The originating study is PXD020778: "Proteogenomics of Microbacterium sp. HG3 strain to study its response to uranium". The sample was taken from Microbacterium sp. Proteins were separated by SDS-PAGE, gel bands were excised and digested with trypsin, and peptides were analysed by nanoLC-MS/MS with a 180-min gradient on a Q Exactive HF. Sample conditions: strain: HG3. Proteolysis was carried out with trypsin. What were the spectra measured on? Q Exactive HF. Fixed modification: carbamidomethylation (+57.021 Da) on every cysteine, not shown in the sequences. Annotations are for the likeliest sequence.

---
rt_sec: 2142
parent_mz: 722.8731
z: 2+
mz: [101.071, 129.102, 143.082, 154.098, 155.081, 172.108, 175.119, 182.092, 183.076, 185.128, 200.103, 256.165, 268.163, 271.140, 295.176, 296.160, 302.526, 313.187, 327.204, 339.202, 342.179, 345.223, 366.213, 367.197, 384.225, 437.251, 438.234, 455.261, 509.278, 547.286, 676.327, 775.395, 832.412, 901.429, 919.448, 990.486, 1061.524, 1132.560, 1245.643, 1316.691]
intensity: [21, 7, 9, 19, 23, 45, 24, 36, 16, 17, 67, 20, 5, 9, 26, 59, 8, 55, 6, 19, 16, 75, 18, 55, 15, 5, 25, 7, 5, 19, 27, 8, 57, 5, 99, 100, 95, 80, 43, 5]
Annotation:
mz,ion
175.119,y1 +R
345.223,y3 +GI
547.286,y5 +SD
676.327,y6 +E
775.395,y7 +V
832.412,y8 +G
919.448,y9 +S
990.486,y10 +A
1061.524,y11 +A
1132.560,y12 +A
1245.643,y13 +L
1316.691,y14 +A
200.103,b2 +QA
313.187,b3 +L
384.225,b4 +A
455.261,b5 +A
182.092,b2-18
183.076,b2-17
295.176,b3-18
296.160,b3-17
366.213,b4-18
367.197,b4-17
437.251,b5-18
438.234,b5-17
509.278,b6-17
101.071,a1
172.108,a2
143.082,int. AA
185.128,int. AL
256.165,int. ALA
327.204,int. ALAA
Suggested sequence: QALAAASGVESDGIR
Certainty: 99%
Modifications: none
Elemental formula: C59H101N19O23
Theoretical neutral mass: 1443.7318 Da
Precursor mass error: -0.1 ppm
Explained intensity: 91%
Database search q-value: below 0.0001
Measured neutral mass: 1443.732 Da
Residues the ladder does not order: S11-D12, G13-I14